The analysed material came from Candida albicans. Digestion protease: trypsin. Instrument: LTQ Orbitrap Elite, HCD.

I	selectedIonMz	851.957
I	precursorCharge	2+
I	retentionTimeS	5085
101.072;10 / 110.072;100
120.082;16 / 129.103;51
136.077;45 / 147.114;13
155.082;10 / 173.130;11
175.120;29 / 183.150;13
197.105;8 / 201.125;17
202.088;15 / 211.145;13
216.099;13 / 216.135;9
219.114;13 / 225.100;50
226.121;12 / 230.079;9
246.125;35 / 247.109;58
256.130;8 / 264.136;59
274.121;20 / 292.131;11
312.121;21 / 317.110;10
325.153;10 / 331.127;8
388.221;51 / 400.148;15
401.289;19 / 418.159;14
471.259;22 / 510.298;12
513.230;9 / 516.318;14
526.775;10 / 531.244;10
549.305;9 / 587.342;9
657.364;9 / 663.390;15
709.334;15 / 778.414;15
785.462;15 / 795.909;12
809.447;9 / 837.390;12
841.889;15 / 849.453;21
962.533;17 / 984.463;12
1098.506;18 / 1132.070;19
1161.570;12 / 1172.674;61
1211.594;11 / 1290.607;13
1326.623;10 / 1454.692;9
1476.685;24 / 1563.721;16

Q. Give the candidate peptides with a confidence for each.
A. ISDNTPLLADFKPSGK (99%)

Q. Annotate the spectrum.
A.
147.114	y1
388.221	y4
516.318	y5
663.390	y6
778.414	y7
849.453	y8
962.533	y9
1172.674	y11
201.125	b2
531.244	b5
129.103	y1-H2O
513.230	b5-H2O
173.130	a2
317.110	internal SDN
331.127	internal DNT
418.159	internal SDNT
510.298	internal PLLAD
657.364	internal PLLADF
120.082	imm(F)

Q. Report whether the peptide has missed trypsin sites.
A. None present.

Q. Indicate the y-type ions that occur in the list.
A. y1, y4, y5, y6, y7, y8, y9 and y11.

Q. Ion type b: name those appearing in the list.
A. b2 and b5.